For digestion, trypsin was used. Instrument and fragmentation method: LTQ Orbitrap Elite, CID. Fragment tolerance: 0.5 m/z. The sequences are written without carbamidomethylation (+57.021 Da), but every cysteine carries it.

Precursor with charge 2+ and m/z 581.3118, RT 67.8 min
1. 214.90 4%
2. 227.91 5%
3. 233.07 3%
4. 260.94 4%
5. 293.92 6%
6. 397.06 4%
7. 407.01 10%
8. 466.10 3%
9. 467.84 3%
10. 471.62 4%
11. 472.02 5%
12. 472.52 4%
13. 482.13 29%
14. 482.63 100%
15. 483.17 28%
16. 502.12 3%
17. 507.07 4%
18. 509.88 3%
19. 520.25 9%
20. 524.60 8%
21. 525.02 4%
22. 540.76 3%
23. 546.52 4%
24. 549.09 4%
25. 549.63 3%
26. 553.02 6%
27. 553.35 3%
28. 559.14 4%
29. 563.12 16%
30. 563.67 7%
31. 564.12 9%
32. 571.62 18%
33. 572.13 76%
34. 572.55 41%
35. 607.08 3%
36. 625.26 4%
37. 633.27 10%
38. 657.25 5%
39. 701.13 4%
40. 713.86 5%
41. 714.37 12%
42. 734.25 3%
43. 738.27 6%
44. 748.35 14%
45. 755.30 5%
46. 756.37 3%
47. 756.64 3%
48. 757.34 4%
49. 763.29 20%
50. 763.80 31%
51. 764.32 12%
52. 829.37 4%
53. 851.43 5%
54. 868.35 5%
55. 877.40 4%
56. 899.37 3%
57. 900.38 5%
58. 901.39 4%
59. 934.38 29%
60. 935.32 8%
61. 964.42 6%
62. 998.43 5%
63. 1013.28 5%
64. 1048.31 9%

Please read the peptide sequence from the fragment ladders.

The precursor has m/z 581.3118 and charge 2+, which gives a neutral mass of 1160.609 Da.

Take water plus a proton (19.018) as the start and read the y series from the C-terminus:
y2 293.92: +274.90 = a gap consistent with C(+57.02) + D, or F + K/Q, or K/Q + M(+15.99)
y3 407.01: +113.09 = L/I
y4 520.25: +113.24 = L/I
y5 633.27: +113.02 = L/I
y6 748.35: +115.08 = D
y7 877.40: +129.05 = E
y8 934.38: +56.98 = G
y9 1048.31: +113.93 = N
What is left from the last y ion to MH+: 113.31 = L/I

b series, read from the N-terminus, beginning at a proton (1.007):
b? 755.30: +754.29 = a gap that this step does not resolve
b? 868.35: +113.05 = L/I
What remains between the final b ion and the whole peptide (MH+, less water)? 275.26 = a gap consistent with C(+57.02) + D, or F + K/Q, or K/Q + M(+15.99)

Combined: LNGEDLLL{274.90}. These steps give only the mass of each gap. Each L may be isoleucine.

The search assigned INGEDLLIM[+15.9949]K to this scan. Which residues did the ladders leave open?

274.90 Da is M[+15.9949]K, whose residues add up to 275.130.
Its calculated mass is 1160.611 Da, and the precursor gives 1160.609.

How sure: very high
Assigned peaks: y2 293.92, b4-17 397.06, y3 407.01, y4 520.25, p-18^2 572.13, b6-17 625.26, y5 633.27, b7-17 738.27, y6 748.35, b7 755.30, b7 13C 756.37, b8-17 851.43, b8 868.35, y7 877.40, y8 934.38, y8 13C 935.32, b9-17 998.43, y9 1048.31